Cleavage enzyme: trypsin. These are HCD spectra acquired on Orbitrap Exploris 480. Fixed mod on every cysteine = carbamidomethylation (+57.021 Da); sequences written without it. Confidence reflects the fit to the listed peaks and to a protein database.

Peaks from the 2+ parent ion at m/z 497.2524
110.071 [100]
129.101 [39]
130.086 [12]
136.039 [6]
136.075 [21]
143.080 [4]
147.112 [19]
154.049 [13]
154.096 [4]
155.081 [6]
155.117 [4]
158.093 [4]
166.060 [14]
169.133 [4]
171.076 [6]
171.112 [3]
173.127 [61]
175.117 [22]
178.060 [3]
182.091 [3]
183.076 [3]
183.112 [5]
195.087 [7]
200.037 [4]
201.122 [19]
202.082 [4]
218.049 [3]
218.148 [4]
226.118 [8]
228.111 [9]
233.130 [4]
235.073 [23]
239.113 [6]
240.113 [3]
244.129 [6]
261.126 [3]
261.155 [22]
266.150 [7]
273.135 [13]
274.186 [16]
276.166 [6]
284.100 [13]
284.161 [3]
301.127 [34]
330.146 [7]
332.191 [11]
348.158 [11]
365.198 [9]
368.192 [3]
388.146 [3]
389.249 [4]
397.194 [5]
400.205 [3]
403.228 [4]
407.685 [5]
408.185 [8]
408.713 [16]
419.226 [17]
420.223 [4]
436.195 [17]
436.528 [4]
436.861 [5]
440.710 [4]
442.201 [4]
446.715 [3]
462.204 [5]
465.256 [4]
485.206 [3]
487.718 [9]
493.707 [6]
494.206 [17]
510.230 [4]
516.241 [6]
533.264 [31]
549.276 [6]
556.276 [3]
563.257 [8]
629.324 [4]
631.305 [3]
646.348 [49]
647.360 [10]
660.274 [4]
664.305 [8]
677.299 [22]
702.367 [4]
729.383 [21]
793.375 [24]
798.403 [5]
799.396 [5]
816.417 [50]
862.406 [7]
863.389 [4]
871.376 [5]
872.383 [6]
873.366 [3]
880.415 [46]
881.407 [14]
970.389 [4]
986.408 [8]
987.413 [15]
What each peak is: y1-H2O (129.101); y1-NH3 (130.086); y1 (147.112); a2 (173.127); b2-H2O (183.112); b2 (201.122); y2-NH3 (244.129); y2 (261.155); b3-CH4SO (284.161); b3-H2O (330.146); y3 (332.191); b3 (348.158); y7-CH4SO++ (365.198); y7++ (397.194); y8-CH4SO++ (408.713); y4 (419.226); y8++ (440.710); precursor-CH4SO++ (465.256); y5-NH3 (516.241); y5 (533.264); y6-NH3 (629.324); y6 (646.348); y7-CH4SO (729.383); y7 (793.375); y8-CH4SO (816.417); y8-H2O (862.406); y8-NH3 (863.389); y8 (880.415)
Peptide candidates:
1. ISM(ox)LNSANK | near certain, 99%
PTMs: oxidation on M3
Chemical formula: C40H72N12O15S
Calculated monoisotopic mass: 992.4961 Da
Matched intensity: 45%
Bonds covered: 8 of 8
Stretches of unproven order: none